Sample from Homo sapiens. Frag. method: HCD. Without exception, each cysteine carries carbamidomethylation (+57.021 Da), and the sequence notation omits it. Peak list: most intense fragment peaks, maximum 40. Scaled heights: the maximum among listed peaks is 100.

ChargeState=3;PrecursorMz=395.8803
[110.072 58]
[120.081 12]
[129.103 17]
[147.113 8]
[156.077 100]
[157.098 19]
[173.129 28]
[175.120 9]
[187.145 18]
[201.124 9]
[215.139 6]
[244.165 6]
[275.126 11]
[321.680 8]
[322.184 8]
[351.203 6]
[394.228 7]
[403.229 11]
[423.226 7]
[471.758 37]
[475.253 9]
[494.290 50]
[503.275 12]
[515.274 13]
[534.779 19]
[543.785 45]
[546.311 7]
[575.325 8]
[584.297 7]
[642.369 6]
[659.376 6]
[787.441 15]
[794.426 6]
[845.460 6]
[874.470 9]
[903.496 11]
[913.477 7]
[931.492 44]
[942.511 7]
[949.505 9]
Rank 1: VGSPWRPLHH
Match probability: 99%
Intensity explained: 55%
Observed mass: 1184.619 Da
Order not shown by the fragments: P7-H9
Peak annotations:
[110.072 58] (immonium H)
[120.081 12] (n/a)
[129.103 17] (a2)
[147.113 8] (n/a)
[156.077 100] (y1)
[157.098 19] (b2)
[173.129 28] (n/a)
[175.120 9] (n/a)
[187.145 18] (n/a)
[201.124 9] (n/a)
[215.139 6] (n/a)
[244.165 6] (n/a)
[275.126 11] (y2-H2O)
[321.680 8] (y5-NH3++)
[322.184 8] (n/a)
[351.203 6] (n/a)
[394.228 7] (n/a)
[403.229 11] (n/a)
[423.226 7] (n/a)
[471.758 37] (y7++)
[475.253 9] (n/a)
[494.290 50] (n/a)
[503.275 12] (y4)
[515.274 13] (y8++)
[534.779 19] (y9-H2O++)
[543.785 45] (y9++)
[546.311 7] (n/a)
[575.325 8] (n/a)
[584.297 7] (n/a)
[642.369 6] (n/a)
[659.376 6] (y5)
[787.441 15] (internal PWRPLH)
[794.426 6] (n/a)
[845.460 6] (y6)
[874.470 9] (n/a)
[903.496 11] (n/a)
[913.477 7] (n/a)
[931.492 44] (n/a)
[942.511 7] (y7)
[949.505 9] (n/a)